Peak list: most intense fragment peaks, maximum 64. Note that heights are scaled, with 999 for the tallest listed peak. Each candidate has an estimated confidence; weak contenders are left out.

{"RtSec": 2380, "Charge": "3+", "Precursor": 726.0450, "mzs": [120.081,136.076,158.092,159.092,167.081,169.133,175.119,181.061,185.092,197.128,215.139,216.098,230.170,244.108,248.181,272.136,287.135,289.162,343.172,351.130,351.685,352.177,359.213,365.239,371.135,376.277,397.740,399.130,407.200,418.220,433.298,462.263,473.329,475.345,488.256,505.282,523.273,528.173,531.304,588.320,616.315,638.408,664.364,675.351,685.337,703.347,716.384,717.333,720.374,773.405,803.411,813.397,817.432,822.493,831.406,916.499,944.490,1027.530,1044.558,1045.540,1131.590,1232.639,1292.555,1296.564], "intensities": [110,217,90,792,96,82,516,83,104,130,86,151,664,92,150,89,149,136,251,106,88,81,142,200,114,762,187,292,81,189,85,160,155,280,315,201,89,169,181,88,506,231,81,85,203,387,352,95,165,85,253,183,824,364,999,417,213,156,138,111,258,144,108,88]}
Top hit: (tmt)-EEQSQITSQVTGQIGWR [secure]
Theoretical neutral mass: 2175.1123 Da
Explained intensity: 63%
Backbone bonds with an ion: 14 of 16
Source protein: AP-2 complex subunit mu (Ap2m1, P84092)
Protein positions: 146-162
Organism: Rattus norvegicus
Marked peaks: b5 (831.406), y7 (817.432), Imm-W (159.092), cleaved tag (230.170), y1 (175.119), b3 (616.315), y8 (916.499), b4 (703.347), y6 (716.384), b2 (488.256), y10 (1131.590), a5 (803.411), b6 (944.490), b4-H2O (685.337), y3 (418.220), b5-H2O (813.397), y4 (531.304), precursor-NH3+++ (720.374), b7-H2O (1027.530), internal QS (216.098), internal TGQ (287.135), y11 (1232.639), b1 (359.213), y9 (1044.558), internal IT-H2O (197.128), b7 (1045.540), internal GW (244.108), y1-NH3 (158.092), a3 (588.320), internal IT (215.139), a4 (675.351), y12-H2O++ (664.364)

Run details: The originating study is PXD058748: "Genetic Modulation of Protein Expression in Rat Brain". organism=Rattus norvegicus. Enzyme: trypsin. Acquisition: HCD on Orbitrap Fusion.